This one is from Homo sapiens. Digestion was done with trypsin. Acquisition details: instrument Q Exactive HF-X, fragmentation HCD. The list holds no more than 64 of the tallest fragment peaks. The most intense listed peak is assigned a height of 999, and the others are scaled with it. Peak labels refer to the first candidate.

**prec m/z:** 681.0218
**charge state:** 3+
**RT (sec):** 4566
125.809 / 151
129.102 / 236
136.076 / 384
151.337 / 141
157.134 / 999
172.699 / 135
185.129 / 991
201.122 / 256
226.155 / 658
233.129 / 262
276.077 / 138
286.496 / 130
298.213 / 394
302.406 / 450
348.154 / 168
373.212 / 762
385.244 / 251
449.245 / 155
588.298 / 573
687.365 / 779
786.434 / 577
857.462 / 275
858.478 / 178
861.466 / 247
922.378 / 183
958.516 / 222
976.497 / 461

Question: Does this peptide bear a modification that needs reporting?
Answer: No, none.

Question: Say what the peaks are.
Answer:
* 373.212 = y(3)
* 588.298 = y(5)
* 687.365 = y(6)
* 786.434 = y(7)
* 857.462 = y(8)
* 958.516 = y(9)
* 185.129 = b(2)
* 298.213 = b(3)
* 385.244 = b(4)
* 976.497 = y(18)-H2O 2+
* 157.134 = a(2)
* 201.122 = LS internal
* 226.155 = PK internal
* 348.154 = SPY internal
* 136.076 = immonium Y

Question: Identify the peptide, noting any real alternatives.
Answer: ALLSPYSYSTTAVVTNPKE
Chance of being right: 99%
Alternatives: nothing close